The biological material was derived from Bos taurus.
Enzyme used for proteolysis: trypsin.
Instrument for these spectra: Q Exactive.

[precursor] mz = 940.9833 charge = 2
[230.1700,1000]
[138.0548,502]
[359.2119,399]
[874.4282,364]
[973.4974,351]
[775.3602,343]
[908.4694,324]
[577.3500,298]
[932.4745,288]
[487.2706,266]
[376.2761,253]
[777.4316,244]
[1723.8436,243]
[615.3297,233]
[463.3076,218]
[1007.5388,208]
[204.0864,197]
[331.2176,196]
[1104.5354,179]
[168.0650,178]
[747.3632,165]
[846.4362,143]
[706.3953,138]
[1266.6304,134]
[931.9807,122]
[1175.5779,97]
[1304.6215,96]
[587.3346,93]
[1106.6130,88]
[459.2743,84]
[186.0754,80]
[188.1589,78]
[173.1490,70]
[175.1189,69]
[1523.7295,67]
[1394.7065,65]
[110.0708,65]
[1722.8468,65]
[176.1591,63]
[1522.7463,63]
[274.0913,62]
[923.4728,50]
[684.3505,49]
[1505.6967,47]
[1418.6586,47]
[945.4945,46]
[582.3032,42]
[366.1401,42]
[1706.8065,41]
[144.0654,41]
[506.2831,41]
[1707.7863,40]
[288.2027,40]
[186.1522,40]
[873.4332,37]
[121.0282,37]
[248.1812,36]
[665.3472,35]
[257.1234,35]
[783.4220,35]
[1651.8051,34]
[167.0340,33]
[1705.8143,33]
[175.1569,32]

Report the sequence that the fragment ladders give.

The precursor appears at m/z 940.9833 with charge 2+; its neutral mass is 1879.952 Da.

For the y series, read from the C-terminus and start from water plus a proton (19.018):
y1 376.2761: +357.2583 = K(+229.16)
y2 463.3076: +87.0315 = S
y3 577.3500: +114.0424 = N
y4 706.3953: +129.0453 = E
y5 777.4316: +71.0363 = A
y6 908.4694: +131.0378 = M
y7 1007.5388: +99.0694 = V
y8 1106.6130: +99.0742 = V
y9 1266.6304: +160.0174 = C(+57.02)
y10 1394.7065: +128.0761 = Q
y11 1522.7463: +128.0398 = Q
Delta mass, final y ion to intact peptide (MH+): 358.21 = E with the terminal +229.16

b series read N-terminus first; origin at a proton (1.007):
b1 359.2119: +358.2046 = E with the terminal +229.16
b2 487.2706: +128.0587 = Q
b3 615.3297: +128.0591 = Q
b4 775.3602: +160.0305 = C(+57.02)
b5 874.4282: +99.0680 = V
b6 973.4974: +99.0692 = V
b7 1104.5354: +131.0380 = M
b8 1175.5779: +71.0425 = A
b9 1304.6215: +129.0436 = E
b10 1418.6586: +114.0371 = N
b11 1505.6967: +87.0381 = S
Step from the final b ion to the whole peptide (MH+ - H2O): 357.25 = K(+229.16)

[TMT6plex]-EQQC[Carbamidomethyl]VVMAENSK[TMT6plex] is the matched peptide, and its calculated mass is 1879.954 Da.

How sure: confident, 99%
Marked peaks: whole tag (230.1700) | int(QQ) (257.1234) | a(1) (331.2176) | b(1) (359.2119) | y(1) (376.2761) | a(2) (459.2743) | y(2) (463.3076) | b(2) (487.2706) | y(3) (577.3500) | a(3) (587.3346) | b(3) (615.3297) | y(4) (706.3953) | a(4) (747.3632) | b(4) (775.3602) | y(5) (777.4316) | a(5) (846.4362) | b(5) (874.4282) | y(6) (908.4694) | precursor-H2O^2 (931.9807) | precursor-NH3^2 (932.4745) | b(6) (973.4974) | y(7) (1007.5388) | b(7) (1104.5354) | y(8) (1106.6130) | b(8) (1175.5779) | y(9) (1266.6304) | b(9) (1304.6215) | y(10) (1394.7065) | b(10) (1418.6586) | b(11) (1505.6967) | y(11) (1522.7463)